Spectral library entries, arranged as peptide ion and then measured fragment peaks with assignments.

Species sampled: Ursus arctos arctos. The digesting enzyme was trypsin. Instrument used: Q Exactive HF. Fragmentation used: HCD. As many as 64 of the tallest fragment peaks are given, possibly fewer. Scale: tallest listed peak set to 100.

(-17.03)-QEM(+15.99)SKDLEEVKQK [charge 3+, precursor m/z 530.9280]
```text
mz[110.072]=38
mz[129.102]=100 y1-H2O
mz[130.086]=15 y1-NH3
mz[147.113]=20 y1
mz[155.118]=10
mz[175.119]=9
mz[183.113]=15
mz[195.077]=11
mz[201.123]=10
mz[209.560]=9
mz[213.087]=12 a2
mz[216.135]=9 int SK
mz[228.170]=8 int VK
mz[239.150]=9
mz[240.134]=19
mz[241.082]=21 b2
mz[251.671]=14 y4++
mz[257.133]=13
mz[257.166]=16
mz[258.144]=25 y2-NH3
mz[275.171]=20 y2
mz[285.133]=18
mz[307.187]=18 y5-H2O++
mz[324.118]=7 b3-CH4SO
mz[357.216]=7 int KDL
mz[371.708]=11 y6-H2O++
mz[385.255]=6 y3-H2O
mz[388.117]=23 b3
mz[403.266]=32 y3
mz[429.568]=7
mz[437.254]=10 y7++
mz[439.721]=18
mz[452.727]=9
mz[481.240]=42
mz[485.269]=7 int EVKQ
mz[502.335]=26 y4
mz[503.593]=7
mz[509.595]=25 precursor-CH4SO+++
mz[512.293]=9
mz[525.267]=14
mz[558.816]=8 y9++
mz[591.305]=6
mz[593.328]=7 y10-H2O++
mz[602.334]=17 y10++
mz[613.367]=12 y5-H2O
mz[631.376]=38 y5
mz[636.258]=7
mz[652.344]=11
mz[654.272]=20 b6-CH4SO
mz[700.254]=9 b6-H2O
mz[702.269]=7
mz[704.396]=11
mz[718.270]=55 b6
mz[742.409]=10 y6-H2O
mz[760.421]=23 y6
mz[767.359]=7 b7-CH4SO
mz[775.428]=14
mz[781.377]=9
mz[831.353]=20 b7
mz[873.503]=7 y7
mz[878.432]=20
mz[922.493]=9
mz[923.501]=11
mz[988.526]=12 y8
```
Posterior probability: 0.99

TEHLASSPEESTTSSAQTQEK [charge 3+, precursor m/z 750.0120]
```text
mz[187.072]=3
mz[199.107]=4
mz[219.113]=6
mz[227.103]=4
mz[230.081]=15
mz[234.144]=8
mz[247.107]=4
mz[290.900]=3
mz[302.190]=5
mz[302.230]=8
mz[309.118]=4
mz[311.104]=5
mz[321.177]=14
mz[343.161]=4
mz[356.144]=5
mz[368.157]=6 b3
mz[404.212]=4 y3
mz[421.047]=4
mz[505.262]=7 y4
mz[521.292]=8
mz[533.658]=4
mz[550.262]=5
mz[552.278]=5 b5
mz[595.242]=4
mz[624.728]=4
mz[636.758]=10
mz[659.780]=4
mz[668.759]=10
mz[700.781]=5
mz[704.355]=6 y6
mz[708.335]=8 b7-H2O
mz[709.289]=10
mz[710.266]=21
mz[718.292]=100
mz[726.339]=5 b7
mz[731.446]=5
mz[741.284]=4
mz[791.385]=8 y7
mz[878.428]=16 y8
mz[900.411]=6
mz[915.289]=5
mz[952.440]=5 b9
mz[979.269]=6
mz[979.460]=9 y9
mz[1029.450]=8
mz[1066.318]=5
mz[1087.427]=5
mz[1151.409]=7
mz[1171.474]=6
mz[1179.395]=6
mz[1189.474]=26
mz[1202.440]=9
mz[1272.501]=4
mz[1289.491]=5
mz[2275.696]=4
```
Posterior probability: 0.99

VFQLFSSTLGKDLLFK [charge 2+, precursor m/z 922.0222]
```text
mz[129.102]=100 y1-H2O
mz[130.087]=19 y1-NH3
mz[136.076]=40
mz[143.118]=14
mz[147.113]=34 y1
mz[155.082]=11
mz[159.092]=24
mz[171.113]=27
mz[173.129]=18
mz[175.119]=27
mz[183.148]=20
mz[185.165]=53
mz[201.124]=15
mz[211.144]=15
mz[213.160]=35
mz[214.156]=13
mz[216.098]=13
mz[219.149]=33 a2
mz[226.119]=14
mz[242.150]=21
mz[244.131]=11
mz[244.166]=16
mz[246.123]=14
mz[247.145]=29 b2
mz[270.110]=20
mz[270.181]=33
mz[274.119]=17
mz[276.135]=29
mz[282.182]=12
mz[294.181]=30 y2
mz[302.223]=17
mz[375.203]=76 b3
mz[389.217]=18 int FQL
mz[407.265]=14 y3
mz[410.239]=18
mz[484.285]=11
mz[488.287]=17 b4
mz[501.279]=18
mz[509.305]=12 y9-NH3++
mz[520.352]=13 y4
mz[555.323]=13
mz[635.370]=16 y5
mz[738.392]=18
mz[786.397]=26
mz[802.396]=12
mz[803.376]=13
mz[820.498]=24 y7
mz[836.416]=12
mz[871.450]=20
mz[933.578]=13 y8
mz[949.493]=14
mz[1034.611]=15 y9
mz[1062.581]=15
mz[1078.541]=14
mz[1121.662]=25 y10
mz[1122.646]=11
mz[1140.568]=14
mz[1142.503]=11
mz[1208.696]=61 y11
mz[1209.683]=29
mz[1323.683]=13 b12
mz[1355.759]=63 y12
mz[1468.844]=33 y13
mz[1469.827]=14
```
Posterior probability: 0.99

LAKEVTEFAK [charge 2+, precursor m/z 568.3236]
```text
mz[84.082]=16 imm. K-NH3
mz[86.097]=24 imm. L/I
mz[120.081]=9 imm. F
mz[129.103]=42 y1-H2O
mz[130.087]=6 y1-NH3
mz[136.076]=7
mz[147.114]=8 y1
mz[155.082]=4
mz[157.134]=7 a2
mz[173.129]=11
mz[175.120]=14
mz[184.109]=8
mz[185.093]=6
mz[195.077]=8
mz[200.140]=8 y2-H2O
mz[201.125]=7 y2-NH3
mz[212.104]=20
mz[217.083]=5
mz[226.155]=6
mz[232.141]=11
mz[247.021]=5
mz[263.115]=6
mz[264.098]=11
mz[275.016]=21
mz[281.125]=14
mz[282.110]=7
mz[292.043]=4
mz[296.127]=7
mz[302.196]=4
mz[306.185]=5
mz[320.038]=16
mz[323.208]=8
mz[351.173]=28
mz[354.712]=38
mz[361.185]=11
mz[363.078]=4
mz[365.220]=6 y3
mz[386.216]=18 b7++
mz[392.157]=8
mz[410.169]=8
mz[410.229]=4
mz[435.066]=4
mz[442.265]=5 b4
mz[467.744]=6 y8-NH3++
mz[476.264]=13 y8++
mz[511.276]=14
mz[530.264]=4
mz[547.263]=8
mz[559.784]=5
mz[595.309]=8 y5
mz[604.286]=24
mz[611.365]=20
mz[613.827]=5
mz[691.389]=9
mz[694.377]=10 y6
mz[695.355]=9
mz[701.340]=69
mz[708.418]=100
mz[751.894]=7
mz[805.417]=4 y7-H2O
mz[823.423]=19 y7
mz[837.462]=9
mz[924.496]=12
mz[951.519]=9 y8
```
Posterior probability: 0.99